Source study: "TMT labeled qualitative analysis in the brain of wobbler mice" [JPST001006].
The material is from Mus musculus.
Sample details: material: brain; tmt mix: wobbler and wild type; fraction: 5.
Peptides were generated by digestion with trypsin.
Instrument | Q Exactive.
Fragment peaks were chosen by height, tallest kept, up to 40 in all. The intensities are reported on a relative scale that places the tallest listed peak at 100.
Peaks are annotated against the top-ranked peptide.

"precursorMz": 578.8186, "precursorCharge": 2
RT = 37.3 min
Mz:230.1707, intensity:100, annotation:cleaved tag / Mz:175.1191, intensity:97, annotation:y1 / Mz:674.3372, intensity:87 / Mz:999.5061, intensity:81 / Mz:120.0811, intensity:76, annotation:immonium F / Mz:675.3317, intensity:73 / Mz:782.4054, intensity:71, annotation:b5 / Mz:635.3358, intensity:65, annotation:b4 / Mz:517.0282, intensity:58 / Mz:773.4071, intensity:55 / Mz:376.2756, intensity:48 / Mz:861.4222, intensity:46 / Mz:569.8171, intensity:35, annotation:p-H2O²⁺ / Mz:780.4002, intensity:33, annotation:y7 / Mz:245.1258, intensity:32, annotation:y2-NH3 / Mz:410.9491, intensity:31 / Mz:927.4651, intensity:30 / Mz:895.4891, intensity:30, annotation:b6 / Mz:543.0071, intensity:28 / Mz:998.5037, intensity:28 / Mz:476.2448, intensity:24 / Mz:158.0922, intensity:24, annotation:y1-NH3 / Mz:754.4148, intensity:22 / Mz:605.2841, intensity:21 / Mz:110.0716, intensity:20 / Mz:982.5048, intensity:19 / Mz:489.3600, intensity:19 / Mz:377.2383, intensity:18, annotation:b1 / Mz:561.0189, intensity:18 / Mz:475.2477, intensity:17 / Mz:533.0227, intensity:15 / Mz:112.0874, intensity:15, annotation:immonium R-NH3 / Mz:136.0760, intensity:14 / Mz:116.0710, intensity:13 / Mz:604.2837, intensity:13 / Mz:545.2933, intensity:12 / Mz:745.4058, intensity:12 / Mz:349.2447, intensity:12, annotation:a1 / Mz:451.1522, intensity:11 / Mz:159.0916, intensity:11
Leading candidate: (+229.16)-FGSNFLSR (confident)
Precursor mass error: -1.1 ppm; Bonds covered: 5 of 7; Protein: Arf-GAP with SH3 domain, ANK repeat and PH domain-containing protein 1 (Asap1, Q9QWY8); Residues the ladder does not order: G2-N4